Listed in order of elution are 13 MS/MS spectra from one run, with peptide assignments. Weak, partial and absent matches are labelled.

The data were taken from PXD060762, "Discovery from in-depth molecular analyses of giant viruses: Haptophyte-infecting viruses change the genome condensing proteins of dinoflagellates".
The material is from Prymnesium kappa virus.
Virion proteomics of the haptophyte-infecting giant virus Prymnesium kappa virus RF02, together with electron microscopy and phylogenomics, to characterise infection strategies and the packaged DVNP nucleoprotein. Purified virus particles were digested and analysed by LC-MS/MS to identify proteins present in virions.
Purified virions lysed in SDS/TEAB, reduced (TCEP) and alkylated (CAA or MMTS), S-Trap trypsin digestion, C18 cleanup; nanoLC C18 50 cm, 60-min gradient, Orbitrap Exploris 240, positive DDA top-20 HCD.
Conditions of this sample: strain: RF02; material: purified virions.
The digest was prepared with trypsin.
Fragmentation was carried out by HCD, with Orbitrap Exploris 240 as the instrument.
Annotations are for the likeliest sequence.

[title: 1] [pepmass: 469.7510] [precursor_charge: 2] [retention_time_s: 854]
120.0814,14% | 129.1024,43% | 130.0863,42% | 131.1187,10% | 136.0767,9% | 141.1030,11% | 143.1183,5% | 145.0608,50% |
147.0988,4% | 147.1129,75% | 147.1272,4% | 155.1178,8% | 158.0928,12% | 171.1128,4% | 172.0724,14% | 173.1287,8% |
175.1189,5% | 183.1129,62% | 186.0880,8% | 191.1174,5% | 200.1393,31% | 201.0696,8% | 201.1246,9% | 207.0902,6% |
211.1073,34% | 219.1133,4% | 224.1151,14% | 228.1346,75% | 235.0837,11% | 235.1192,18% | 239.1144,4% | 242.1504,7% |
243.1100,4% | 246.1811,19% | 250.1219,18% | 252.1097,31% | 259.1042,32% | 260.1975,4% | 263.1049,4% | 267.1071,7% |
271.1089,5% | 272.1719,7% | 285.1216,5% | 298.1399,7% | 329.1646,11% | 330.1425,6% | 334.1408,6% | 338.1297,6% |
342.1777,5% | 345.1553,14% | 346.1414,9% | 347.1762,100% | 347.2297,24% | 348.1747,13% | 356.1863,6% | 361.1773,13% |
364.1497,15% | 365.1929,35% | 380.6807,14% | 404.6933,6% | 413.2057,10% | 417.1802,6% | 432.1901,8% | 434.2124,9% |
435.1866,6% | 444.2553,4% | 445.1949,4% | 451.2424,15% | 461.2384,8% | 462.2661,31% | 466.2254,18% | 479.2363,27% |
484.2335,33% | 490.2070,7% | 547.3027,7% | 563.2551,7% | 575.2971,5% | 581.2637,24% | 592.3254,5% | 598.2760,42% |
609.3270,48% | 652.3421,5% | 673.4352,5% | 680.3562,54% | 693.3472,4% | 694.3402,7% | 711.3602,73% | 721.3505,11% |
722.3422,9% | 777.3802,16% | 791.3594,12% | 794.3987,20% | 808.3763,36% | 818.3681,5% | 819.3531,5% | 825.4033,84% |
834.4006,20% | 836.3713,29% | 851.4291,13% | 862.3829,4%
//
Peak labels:
ion	m/z
y1-H2O	129.10
y1-NH3	130.09
y1	147.11
a2	200.14
b2-NH3	211.11
b2	228.13
y2	250.12
y3-H2O	329.16
int. HPC	338.13
int. NLN	342.18
y3	347.18
y6++	356.19
int. LNH	365.19
y7-NH3++	404.69
y7++	413.21
precursor-NH3++	461.24
y4-H2O	466.23
int. NLNH	479.24
y4	484.23
b5-NH3	575.30
b5	592.33
y5	598.28
y6-NH3	694.34
y6	711.36
y7-NH3	808.38
y7	825.40
Peptide candidates:
* LNLNHPCK	90%

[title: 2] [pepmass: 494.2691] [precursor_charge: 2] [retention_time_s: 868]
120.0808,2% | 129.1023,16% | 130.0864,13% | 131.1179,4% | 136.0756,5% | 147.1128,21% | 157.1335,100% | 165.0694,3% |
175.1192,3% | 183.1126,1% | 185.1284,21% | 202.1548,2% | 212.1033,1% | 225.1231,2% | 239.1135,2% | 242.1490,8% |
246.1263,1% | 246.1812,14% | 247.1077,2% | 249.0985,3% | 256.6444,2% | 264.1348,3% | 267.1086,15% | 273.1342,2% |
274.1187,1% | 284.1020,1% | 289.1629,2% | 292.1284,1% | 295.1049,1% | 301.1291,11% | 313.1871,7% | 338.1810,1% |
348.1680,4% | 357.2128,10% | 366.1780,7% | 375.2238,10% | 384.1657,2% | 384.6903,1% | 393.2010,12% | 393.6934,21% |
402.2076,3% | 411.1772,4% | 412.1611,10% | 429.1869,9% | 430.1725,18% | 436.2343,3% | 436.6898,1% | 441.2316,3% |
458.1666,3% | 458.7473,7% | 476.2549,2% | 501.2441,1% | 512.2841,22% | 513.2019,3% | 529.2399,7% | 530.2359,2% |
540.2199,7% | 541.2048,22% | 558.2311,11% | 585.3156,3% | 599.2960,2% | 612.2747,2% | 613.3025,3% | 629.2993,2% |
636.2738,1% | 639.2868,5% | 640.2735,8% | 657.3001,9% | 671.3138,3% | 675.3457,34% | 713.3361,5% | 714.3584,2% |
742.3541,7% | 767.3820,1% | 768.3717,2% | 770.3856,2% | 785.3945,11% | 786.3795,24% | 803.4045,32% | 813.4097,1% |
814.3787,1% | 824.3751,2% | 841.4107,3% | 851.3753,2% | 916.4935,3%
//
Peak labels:
ion	m/z
y1-H2O	129.10
y1-NH3	130.09
Y immonium	136.08
y1	147.11
a2	157.13
b2	185.13
int. HE-CO	239.11
int. LQ	242.15
y2	246.18
int. HE-H2O	249.10
y4++	256.64
int. QY-CO	264.13
int. HE	267.11
int. YH-CO	273.13
int. QY	292.13
int. YH	301.13
b3	313.19
y5++	338.18
int. HEV-H2O	348.17
y3-H2O	357.21
int. HEV	366.18
y3	375.22
y6-H2O++	393.20
y6-NH3++	393.69
y6++	402.21
int. YHE-H2O	412.16
int. QYH	429.19
int. YHE	430.17
y7++	458.75
b4	476.25
y4	512.28
int. YHEV	529.24
int. QYHE	558.23
a5	585.32
b5	613.30
y5	675.35
a6	714.36
b6	742.35
y6-H2O	785.39
y6-NH3	786.38
y6	803.40
b7	841.41
y7	916.49
Peptide candidates:
* ALQYHEVK	99%

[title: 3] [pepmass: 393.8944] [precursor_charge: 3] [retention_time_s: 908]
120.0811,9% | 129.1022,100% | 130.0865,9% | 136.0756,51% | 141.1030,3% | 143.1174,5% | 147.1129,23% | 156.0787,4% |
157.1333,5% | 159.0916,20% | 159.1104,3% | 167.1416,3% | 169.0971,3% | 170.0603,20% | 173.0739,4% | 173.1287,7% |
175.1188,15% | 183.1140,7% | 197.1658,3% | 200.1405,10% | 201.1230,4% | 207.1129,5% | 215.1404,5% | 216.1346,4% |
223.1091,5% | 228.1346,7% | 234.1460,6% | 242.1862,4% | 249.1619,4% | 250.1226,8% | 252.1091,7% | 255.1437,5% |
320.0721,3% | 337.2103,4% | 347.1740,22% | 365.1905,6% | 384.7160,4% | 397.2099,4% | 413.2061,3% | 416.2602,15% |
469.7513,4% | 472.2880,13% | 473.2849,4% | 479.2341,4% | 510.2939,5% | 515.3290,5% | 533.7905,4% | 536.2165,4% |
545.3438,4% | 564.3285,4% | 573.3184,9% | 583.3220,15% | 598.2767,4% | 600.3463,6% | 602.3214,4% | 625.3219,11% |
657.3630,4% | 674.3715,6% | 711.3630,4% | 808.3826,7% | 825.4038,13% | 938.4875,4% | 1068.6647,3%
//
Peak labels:
ion	m/z
y1-H2O	129.10
y1-NH3	130.09
y1	147.11
b2	242.19
y2	250.12
y3	347.17
y7++	413.21
y8++	469.75
y9++	533.79
y5	598.28
y6	711.36
y7-NH3	808.38
y7	825.40
y8	938.49
Peptide candidates:
* IKLNLNHPCK	90%

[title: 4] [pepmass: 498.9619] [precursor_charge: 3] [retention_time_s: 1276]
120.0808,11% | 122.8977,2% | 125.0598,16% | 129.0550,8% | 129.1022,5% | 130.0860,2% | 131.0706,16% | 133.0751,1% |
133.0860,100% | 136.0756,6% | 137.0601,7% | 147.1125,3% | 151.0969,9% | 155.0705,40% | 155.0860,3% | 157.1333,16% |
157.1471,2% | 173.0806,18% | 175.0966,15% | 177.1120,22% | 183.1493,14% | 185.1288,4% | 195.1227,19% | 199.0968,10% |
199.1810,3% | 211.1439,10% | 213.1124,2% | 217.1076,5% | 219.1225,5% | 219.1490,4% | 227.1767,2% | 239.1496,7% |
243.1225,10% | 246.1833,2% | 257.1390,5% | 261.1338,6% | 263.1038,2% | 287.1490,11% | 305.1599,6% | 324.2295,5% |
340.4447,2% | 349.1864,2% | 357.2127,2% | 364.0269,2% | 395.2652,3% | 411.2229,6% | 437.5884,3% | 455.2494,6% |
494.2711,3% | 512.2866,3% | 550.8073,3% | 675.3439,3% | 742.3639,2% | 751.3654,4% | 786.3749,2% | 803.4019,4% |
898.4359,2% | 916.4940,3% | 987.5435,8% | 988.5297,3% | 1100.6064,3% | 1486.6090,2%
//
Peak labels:
ion	m/z
y1-H2O	129.10
y1-NH3	130.09
Y immonium	136.08
y1	147.11
a2	157.13
b2	185.13
y2	246.18
y3-H2O	357.21
b4	395.27
y11+++	437.59
y8++	494.27
y4	512.29
y9++	550.81
y5	675.34
y6-NH3	786.37
y6	803.40
y7	916.49
y8	987.54
y9	1100.61
Peptide candidates:
* ALPLIALQYHEVK	90%

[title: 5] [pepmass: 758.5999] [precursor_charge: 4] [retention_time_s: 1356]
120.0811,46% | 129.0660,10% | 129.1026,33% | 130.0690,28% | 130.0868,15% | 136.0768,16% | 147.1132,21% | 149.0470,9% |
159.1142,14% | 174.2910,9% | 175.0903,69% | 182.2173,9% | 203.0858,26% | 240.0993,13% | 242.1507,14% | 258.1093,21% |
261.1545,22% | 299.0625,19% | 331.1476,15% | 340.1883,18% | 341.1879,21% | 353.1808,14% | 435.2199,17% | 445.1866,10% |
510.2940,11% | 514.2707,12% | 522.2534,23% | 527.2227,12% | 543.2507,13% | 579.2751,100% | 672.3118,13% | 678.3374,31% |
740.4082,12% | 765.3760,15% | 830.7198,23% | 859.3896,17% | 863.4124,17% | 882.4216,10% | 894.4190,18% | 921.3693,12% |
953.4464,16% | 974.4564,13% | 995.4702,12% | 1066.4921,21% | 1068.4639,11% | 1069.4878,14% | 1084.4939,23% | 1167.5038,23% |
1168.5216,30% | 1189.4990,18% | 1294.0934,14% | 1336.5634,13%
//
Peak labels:
ion	m/z
F immonium	120.08
y1-H2O	129.10
y1-NH3	130.09
Y immonium	136.08
y1	147.11
a2	175.09
b2	203.09
int. EQ-H2O	240.10
int. QL	242.15
int. EQ	258.11
y2	261.15
b3	331.15
y4	435.22
b4	445.19
y5	522.25
int. PHEY	527.22
y6	579.28
y7	678.34
y8	765.38
y22+++	830.72
y9	894.42
y18++	974.46
b9-H2O	1066.49
b18++	1069.49
b9	1084.49
b20-H2O++	1168.52
y12	1189.50
y23++	1294.09
y13	1336.56
Peptide candidates:
* MAQNPHEYLIEQLQFTGDESVGSSSNK, carrying a sodium ion in place of a proton (+21.982 Da) at an undetermined site	90%

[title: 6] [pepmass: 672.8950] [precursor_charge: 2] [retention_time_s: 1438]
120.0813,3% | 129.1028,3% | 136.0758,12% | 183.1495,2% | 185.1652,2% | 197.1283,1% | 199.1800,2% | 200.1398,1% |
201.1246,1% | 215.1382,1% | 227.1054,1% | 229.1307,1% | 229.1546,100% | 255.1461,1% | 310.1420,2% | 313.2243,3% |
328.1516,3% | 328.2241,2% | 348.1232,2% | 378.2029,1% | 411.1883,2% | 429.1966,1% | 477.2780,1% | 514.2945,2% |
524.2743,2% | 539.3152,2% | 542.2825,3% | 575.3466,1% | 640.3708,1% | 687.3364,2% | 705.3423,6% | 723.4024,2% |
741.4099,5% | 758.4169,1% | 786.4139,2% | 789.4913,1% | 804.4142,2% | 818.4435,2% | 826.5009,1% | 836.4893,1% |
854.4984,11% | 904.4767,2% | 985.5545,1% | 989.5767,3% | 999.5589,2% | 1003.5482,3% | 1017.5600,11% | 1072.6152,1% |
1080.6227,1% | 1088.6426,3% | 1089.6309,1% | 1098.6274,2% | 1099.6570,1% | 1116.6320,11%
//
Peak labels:
ion	m/z
Y immonium	136.08
int. VP	197.13
b2	200.14
int. TL	215.14
y2	229.15
int. PET-H2O	310.14
b3	313.22
int. PET	328.15
y3	328.22
int. TLY	378.20
int. PETT	429.20
b5	539.32
int. PETTL	542.28
b6	640.37
int. PETTLY	705.34
b7-H2O	723.40
b7	741.41
a8	826.50
b8-H2O	836.49
b8	854.50
b9-H2O	999.56
b9	1017.56
a10	1088.64
b10-H2O	1098.63
b10	1116.63
Peptide candidates:
* KALPETTLYVPL	99%

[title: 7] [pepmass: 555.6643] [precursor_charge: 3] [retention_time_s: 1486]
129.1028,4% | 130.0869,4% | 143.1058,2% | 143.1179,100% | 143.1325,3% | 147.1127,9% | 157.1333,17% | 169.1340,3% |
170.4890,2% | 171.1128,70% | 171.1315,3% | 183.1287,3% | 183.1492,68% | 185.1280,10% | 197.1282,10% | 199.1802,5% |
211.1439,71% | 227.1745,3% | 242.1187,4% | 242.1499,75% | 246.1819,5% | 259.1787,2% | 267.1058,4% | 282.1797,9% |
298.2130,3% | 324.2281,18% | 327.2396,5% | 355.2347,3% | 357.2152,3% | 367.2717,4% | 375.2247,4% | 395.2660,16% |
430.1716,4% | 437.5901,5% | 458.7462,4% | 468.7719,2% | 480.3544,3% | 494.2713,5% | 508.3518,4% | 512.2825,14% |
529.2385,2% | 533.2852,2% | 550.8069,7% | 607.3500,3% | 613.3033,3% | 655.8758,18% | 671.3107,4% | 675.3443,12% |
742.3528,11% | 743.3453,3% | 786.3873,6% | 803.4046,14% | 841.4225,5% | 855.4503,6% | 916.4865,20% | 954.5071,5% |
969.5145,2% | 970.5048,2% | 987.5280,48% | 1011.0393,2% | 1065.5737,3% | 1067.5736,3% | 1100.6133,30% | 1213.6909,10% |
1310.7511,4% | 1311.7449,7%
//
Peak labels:
ion	m/z
y1-H2O	129.10
y1-NH3	130.09
a2	143.12
y1	147.11
int. LA-CO	157.13
b2	171.11
int. LP-CO	183.15
int. LA	185.13
int. LI-CO	199.18
int. LP	211.14
int. LI	227.17
b3	242.15
y2	246.18
int. ALP	282.18
int. LAL	298.21
int. LPL	324.23
a4	327.24
b4	355.23
y3-H2O	357.22
y3	375.22
int. LALP	395.27
int. YHE	430.17
y7++	458.75
y8++	494.27
int. PLIAL	508.35
y4	512.28
int. YHEV	529.24
y9++	550.81
y10++	607.35
y11++	655.88
y5	675.34
y6-NH3	786.39
y6	803.40
y7	916.49
y8-H2O	969.51
y8-NH3	970.50
y8	987.53
y9	1100.61
y10	1213.69
y11	1310.75
Peptide candidates:
* GLALPLIALQYHEVK	99%

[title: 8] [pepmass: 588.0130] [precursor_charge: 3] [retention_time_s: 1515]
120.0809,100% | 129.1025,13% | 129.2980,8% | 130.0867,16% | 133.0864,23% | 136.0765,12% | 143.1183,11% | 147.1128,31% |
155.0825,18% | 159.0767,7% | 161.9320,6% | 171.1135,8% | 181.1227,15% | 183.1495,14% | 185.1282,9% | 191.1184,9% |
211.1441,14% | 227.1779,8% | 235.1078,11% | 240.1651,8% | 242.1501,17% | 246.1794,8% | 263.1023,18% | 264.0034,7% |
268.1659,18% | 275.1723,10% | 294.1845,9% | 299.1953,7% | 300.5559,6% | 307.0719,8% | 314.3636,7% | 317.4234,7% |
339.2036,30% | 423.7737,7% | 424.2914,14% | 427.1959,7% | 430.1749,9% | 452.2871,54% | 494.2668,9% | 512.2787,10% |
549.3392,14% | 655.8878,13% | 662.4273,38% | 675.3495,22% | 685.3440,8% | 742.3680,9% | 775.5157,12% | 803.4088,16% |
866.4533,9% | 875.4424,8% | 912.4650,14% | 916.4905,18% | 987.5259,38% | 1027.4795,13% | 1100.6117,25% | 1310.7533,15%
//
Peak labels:
ion	m/z
y1-H2O	129.10
y1-NH3	130.09
Y immonium	136.08
int. GL-CO	143.12
y1	147.11
b2	155.08
int. GL	171.11
int. LP-CO	183.15
int. LA	185.13
int. LP	211.14
int. LI	227.18
int. LQ	242.15
y2	246.18
b3	268.17
b4	339.20
a5	424.29
int. YHE	430.17
b5	452.29
y8++	494.27
y4	512.28
b6	549.34
y11++	655.89
b7	662.43
y5	675.35
b8	775.52
y6	803.41
y7	916.49
y8	987.53
y9	1100.61
y11	1310.75
Peptide candidates:
* PGLALPLIALQYHEVK	99%

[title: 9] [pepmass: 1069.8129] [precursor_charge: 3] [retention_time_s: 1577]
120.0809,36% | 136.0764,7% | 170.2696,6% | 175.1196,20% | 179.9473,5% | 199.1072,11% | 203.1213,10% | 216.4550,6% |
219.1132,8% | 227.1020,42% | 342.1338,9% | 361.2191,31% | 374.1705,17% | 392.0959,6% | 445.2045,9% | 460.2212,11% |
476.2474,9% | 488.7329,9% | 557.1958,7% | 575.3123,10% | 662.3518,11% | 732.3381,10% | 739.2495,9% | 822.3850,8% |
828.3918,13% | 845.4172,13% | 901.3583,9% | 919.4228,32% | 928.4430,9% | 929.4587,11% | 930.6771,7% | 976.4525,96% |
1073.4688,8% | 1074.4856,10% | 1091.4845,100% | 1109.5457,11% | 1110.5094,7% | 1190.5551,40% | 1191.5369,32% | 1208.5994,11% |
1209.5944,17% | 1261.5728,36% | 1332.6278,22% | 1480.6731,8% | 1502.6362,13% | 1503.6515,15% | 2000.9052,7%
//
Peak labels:
ion	m/z
F immonium	120.08
Y immonium	136.08
y1	175.12
a2	203.12
y3	361.22
int. GNTT	374.17
int. NTTQ	445.20
y4	476.25
y5	575.31
y6	662.35
b7	732.34
b8-NH3	828.39
b8	845.42
b9-H2O	928.44
b10	1109.55
y11	1191.54
b11	1208.60
b11 M+1	1209.59
y14	1480.67
Peptide candidates:
* MVGNTTQLTYVC[+58.0055]DP[+15.9949]EFAAVDGPC[+58.0055]SVDSVR isolated at M+1	90%

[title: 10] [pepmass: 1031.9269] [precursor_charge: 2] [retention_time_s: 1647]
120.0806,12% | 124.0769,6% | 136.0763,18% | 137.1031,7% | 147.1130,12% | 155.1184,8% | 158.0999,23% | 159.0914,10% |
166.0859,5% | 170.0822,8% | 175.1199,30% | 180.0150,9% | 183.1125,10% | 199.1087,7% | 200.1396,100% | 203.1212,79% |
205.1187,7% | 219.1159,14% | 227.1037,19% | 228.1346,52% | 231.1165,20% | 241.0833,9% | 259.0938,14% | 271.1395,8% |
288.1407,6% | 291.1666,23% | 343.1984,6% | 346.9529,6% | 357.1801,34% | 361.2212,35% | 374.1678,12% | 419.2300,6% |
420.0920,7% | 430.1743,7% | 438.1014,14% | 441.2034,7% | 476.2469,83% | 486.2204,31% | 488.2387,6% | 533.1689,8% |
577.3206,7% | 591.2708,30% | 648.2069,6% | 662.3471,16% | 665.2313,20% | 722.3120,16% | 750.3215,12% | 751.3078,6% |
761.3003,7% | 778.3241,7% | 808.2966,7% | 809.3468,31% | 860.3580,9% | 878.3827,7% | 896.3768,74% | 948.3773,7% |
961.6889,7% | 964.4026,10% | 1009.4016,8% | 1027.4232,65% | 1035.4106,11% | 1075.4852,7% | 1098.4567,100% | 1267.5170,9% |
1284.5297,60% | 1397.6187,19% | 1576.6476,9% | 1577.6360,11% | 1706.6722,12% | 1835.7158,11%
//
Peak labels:
ion	m/z
y1	147.11
W immonium	159.09
a2	200.14
b2	228.13
int. EE-H2O	241.08
int. EE	259.09
y3	291.17
b3	357.18
y4	419.23
y5	476.25
b4	486.22
y6	591.27
y7	722.31
y8	809.35
y9	896.38
y17-H2O++	964.40
y10-H2O	1009.40
y10	1027.42
y11	1098.46
Peptide candidates:
* NIEEC[+58.0055]LW[+15.9949]AMSSMDGQGSK isolated at M+3	90%

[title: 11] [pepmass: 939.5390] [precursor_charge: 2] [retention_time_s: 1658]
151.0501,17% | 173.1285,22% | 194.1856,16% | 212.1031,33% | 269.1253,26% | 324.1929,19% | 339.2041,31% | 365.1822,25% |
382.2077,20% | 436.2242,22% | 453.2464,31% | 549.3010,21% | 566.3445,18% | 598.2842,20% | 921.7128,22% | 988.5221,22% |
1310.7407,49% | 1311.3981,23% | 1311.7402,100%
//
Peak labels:
ion	m/z
b2	212.10
b3	269.13
int. PGLA	339.20
b4-NH3	365.18
b4	382.21
b5-NH3	436.22
b5	453.25
b6-NH3	549.30
y11	1310.74
y11 M+1	1311.74
Peptide candidates:
* NPGLALPLIALQYHEVK isolated at M+2	50%
* NPGLALPLIALQ(+0.98)YHEVK isolated at M+1	40%
Either deamidation, or the instrument picked a heavier isotope.

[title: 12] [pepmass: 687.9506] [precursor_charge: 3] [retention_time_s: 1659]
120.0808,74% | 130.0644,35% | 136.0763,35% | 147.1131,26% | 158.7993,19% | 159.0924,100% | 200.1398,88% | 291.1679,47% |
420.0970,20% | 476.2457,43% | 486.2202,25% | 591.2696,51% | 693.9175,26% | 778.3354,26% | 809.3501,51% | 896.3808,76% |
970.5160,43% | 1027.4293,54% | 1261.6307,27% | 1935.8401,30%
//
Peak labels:
ion	m/z
y1	147.11
W immonium	159.09
a2	200.14
y3	291.17
y5	476.25
b4	486.22
y6	591.27
y8	809.35
y9	896.38
Peptide candidates:
* NIEEC[+58.0055]LWAM[+15.9949]SSMDGQGSK isolated at M+2	40%
* NIEEC[+58.0055]LW[+15.9949]AMSSMDGQGSK isolated at M+2	40%
* N[+0.9840]IEEC[+58.0055]LWAM[+15.9949]SSMDGQGSK isolated at M+1	10%

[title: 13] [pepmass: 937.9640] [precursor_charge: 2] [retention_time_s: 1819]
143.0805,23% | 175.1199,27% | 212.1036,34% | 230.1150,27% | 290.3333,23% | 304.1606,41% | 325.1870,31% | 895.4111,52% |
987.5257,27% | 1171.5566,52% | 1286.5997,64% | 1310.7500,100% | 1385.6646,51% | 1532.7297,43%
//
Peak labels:
ion	m/z
b2	143.08
y1	175.12
b3-H2O	212.10
b3	230.12
y2	304.16
b4-H2O	325.19
y7	895.41
y9	1171.56
y10	1286.60
y11	1385.66
y12	1532.73
Peptide candidates:
* AASLFVDYIFLDTDER	99%